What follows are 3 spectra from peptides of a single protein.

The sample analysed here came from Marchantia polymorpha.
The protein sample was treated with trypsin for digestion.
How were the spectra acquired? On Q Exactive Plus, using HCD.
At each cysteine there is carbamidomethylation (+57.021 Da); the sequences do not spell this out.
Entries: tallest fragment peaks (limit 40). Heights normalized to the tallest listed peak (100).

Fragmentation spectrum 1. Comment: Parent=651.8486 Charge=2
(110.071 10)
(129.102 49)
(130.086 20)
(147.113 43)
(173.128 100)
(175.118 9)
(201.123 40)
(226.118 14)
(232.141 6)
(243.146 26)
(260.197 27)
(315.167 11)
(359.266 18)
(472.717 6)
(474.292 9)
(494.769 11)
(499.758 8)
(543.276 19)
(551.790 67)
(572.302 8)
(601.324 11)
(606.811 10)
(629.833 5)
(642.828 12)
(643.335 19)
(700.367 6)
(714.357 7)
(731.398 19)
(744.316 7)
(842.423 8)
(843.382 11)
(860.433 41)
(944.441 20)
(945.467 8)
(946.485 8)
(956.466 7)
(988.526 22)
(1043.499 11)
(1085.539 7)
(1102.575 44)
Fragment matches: y1+ +K = 147.11; y2+ +L = 260.20; y3+ +V = 359.27; y4+ +D = 474.29; y6+ +QE = 731.40; y7+ +E = 860.43; y8+ +K = 988.53; y8++ = 494.77; y9+ +N = 1102.58; y9++ = 551.79; y10++ +V = 601.32; b2+ +TV = 201.12; b3+ +N = 315.17; b5+ +KE = 572.30; b6+ +Q = 700.37; b8+ +ED = 944.44; b8++ = 472.72; b9+ +V = 1043.50; y1-H2O+ = 129.10; y1-NH3+ = 130.09; y7-H2O+ = 842.42; y9-NH3+ = 1085.54; y9-NH3++ = 543.28; a2+ = 173.13; p-NH3++ = 643.34; int(NK) = 243.15
Putative IDs:
  TVNKEQEDVLK	secure

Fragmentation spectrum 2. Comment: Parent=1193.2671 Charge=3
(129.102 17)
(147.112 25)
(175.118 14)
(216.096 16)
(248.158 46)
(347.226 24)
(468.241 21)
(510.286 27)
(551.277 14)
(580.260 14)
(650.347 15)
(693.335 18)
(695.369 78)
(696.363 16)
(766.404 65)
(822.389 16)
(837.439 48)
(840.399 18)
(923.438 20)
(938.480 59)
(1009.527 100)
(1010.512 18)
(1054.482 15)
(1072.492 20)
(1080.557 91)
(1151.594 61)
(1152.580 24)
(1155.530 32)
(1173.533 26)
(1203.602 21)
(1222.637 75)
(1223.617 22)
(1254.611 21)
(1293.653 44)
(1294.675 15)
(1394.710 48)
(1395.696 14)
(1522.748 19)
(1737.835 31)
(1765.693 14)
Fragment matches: y1+ +K = 147.11; y2+ +T = 248.16; y3+ +V = 347.23; y4+ +Y = 510.29; y6+ +GQ = 695.37; y7+ +A = 766.40; y8+ +A = 837.44; y9+ +T = 938.48; y10+ +A = 1009.53; y11+ +A = 1080.56; y12+ +A = 1151.59; y13+ +A = 1222.64; y14+ +A = 1293.65; y15+ +T = 1394.71; y16+ +Q = 1522.75; y18+ +SQ = 1737.84; b6+ = 693.34; b7+ +F = 840.40; b9+ +TM = 1072.49; b10+ +T = 1173.53; y1-H2O+ = 129.10; b7-H2O+ = 822.39; b8-H2O+ = 923.44; b9-H2O+ = 1054.48; b10-H2O+ = 1155.53; int(SQ) = 216.10; int(PELQ) = 468.24
Putative IDs:
  ILSSEYFTMTPELQTVSQQTAAAAATAAGQYVTK	secure

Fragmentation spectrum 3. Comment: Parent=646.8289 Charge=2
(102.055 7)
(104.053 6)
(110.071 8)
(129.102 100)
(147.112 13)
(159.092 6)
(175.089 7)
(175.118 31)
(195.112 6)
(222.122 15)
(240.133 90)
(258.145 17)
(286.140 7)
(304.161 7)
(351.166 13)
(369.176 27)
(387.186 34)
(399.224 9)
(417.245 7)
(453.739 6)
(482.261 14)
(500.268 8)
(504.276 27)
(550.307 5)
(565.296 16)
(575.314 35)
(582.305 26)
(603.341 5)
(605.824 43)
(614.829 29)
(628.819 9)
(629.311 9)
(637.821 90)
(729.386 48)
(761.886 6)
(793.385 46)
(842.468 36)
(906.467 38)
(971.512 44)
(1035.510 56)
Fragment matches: y1+ +R = 175.12; y2+ +E = 304.16; y3+ +L = 417.25; y4+ +S = 504.28; y5+ +A = 575.31; y7+ +M[+15.9949]A = 793.39; y8+ +L = 906.47; y8++ = 453.74; y9+ +E = 1035.51; y10++ +K = 582.31; b2+ +EK = 258.15; b3+ +E = 387.19; b4+ +L = 500.27; y7-CH4SO+ = 729.39; y8-CH4SO+ = 842.47; y9-CH4SO+ = 971.51; y10-CH4SO++ = 550.31; b2-H2O+ = 240.13; b3-H2O+ = 369.18; b4-H2O+ = 482.26; b6-NH3++ = 351.17; a1+ = 102.06; p-CH4SO++ = 614.83; p-H2O++ = 637.82; immonium M = 104.05
Putative IDs:
  EKELM[+15.9949]AASLER	secure

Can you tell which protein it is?
Caprin-1 dimerization domain-containing protein (AXG93_3472s1110, A0A176WQA0).

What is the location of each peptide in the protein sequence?
TVNKEQEDVLK (54-64), EKELMAASLER (95-105), ILSSEYFTMTPELQTVSQQTAAAAATAAGQYVTK (310-343).

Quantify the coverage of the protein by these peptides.
Residue count: 56 covered of 579 total (10%).